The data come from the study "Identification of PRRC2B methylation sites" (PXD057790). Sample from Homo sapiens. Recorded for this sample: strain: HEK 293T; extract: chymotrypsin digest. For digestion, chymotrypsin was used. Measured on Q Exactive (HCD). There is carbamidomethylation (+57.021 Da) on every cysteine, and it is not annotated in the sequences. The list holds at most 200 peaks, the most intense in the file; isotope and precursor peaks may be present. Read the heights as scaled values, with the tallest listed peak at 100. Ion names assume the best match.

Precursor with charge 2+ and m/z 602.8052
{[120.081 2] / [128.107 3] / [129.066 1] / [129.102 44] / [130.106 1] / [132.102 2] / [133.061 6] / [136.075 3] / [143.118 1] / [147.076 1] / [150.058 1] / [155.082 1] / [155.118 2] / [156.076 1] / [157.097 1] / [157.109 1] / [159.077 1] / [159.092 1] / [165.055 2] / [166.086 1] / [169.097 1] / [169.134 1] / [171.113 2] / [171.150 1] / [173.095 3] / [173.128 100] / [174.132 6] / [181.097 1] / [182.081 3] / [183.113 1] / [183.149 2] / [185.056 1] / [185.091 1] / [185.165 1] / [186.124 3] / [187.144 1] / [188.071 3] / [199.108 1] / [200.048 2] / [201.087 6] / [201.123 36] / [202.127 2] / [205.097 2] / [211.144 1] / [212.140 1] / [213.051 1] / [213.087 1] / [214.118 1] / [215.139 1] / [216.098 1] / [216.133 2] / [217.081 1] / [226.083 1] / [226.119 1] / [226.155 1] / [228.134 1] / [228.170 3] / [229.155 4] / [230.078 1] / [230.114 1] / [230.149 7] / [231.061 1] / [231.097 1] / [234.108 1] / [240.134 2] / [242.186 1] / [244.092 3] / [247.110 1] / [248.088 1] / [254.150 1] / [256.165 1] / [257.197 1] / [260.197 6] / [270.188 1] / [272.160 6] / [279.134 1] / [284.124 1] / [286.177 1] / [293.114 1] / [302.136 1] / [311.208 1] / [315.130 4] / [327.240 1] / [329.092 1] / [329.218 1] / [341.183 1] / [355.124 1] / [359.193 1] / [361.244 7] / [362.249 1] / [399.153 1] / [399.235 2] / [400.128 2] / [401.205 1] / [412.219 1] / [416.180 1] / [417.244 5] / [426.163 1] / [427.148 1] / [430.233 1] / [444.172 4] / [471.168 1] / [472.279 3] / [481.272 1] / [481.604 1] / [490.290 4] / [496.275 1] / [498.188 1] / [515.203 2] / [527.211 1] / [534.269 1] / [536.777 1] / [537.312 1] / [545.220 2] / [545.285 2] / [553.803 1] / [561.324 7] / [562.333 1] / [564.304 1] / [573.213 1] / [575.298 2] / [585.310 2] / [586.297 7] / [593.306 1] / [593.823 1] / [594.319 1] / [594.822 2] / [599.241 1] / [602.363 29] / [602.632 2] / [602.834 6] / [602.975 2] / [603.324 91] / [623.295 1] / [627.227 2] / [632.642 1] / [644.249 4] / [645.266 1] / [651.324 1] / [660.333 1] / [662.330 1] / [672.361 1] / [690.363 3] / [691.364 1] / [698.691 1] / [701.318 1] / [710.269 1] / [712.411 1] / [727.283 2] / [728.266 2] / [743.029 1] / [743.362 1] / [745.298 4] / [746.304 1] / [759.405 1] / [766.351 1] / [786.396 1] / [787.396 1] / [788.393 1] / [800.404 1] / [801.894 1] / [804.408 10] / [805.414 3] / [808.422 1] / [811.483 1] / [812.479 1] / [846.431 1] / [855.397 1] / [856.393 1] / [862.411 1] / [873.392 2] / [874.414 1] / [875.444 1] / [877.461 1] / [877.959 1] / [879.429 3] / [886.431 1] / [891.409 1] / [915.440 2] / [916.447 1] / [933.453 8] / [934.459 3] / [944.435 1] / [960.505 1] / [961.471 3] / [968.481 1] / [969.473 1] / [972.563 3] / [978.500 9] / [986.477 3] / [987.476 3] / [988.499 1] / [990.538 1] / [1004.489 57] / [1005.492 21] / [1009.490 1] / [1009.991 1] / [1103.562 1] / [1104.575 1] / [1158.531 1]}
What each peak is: [(132.102, "y1 +L"), (260.197, "y2 +K"), (361.244, "y3 +T"), (490.290, "y4 +E"), (561.324, "y5 +A"), (690.363, "y6 +E"), (804.408, "y7 +N"), (933.453, "y8 +E"), (1004.489, "y9 +A"), (1103.562, "y10 +V"), (201.123, "b2 +TV"), (272.160, "b3 +A"), (401.205, "b4 +E"), (242.186, "y2-H2O"), (472.279, "y4-H2O"), (672.361, "y6-H2O"), (786.396, "y7-H2O"), (915.440, "y8-H2O"), (986.477, "y9-H2O"), (183.113, "b2-H2O"), (254.150, "b3-H2O"), (173.128, "a2"), (143.118, "internal VA-CO"), (171.113, "internal VA"), (201.087, "internal AE"), (212.140, "internal TK-H2O"), (213.087, "internal ET-H2O"), (216.098, "internal EN-CO"), (226.083, "internal EN-H2O"), (230.149, "internal TK"), (231.097, "internal ET"), (244.092, "internal EN"), (284.124, "internal AET-H2O"), (302.136, "internal AET"), (315.130, "internal AEN"), (341.183, "internal ETK-H2O"), (359.193, "internal ETK"), (444.172, "internal AENE"), (174.132, "a2 isotope"), (202.127, "b2 isotope"), (362.249, "y3 isotope"), (562.333, "y5 isotope"), (691.364, "y6 isotope"), (787.396, "y7-H2O isotope"), (788.393, "y7-H2O 2nd isotope"), (805.414, "y7 isotope"), (916.447, "y8-H2O isotope"), (934.459, "y8 isotope"), (987.476, "y9-H2O isotope"), (1005.492, "y9 isotope")]
Candidate sequences:
  TVAENEAETKL, probability 0.99
Formula: C50H85N13O21 | Calculated monoisotopic mass: 1203.5983 Da | Precursor mass error: -2.0 ppm | Explained intensity: 47% | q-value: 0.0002 | Species: Homo sapiens | Observed mass: 1203.596 Da | Stretches of unproven order: none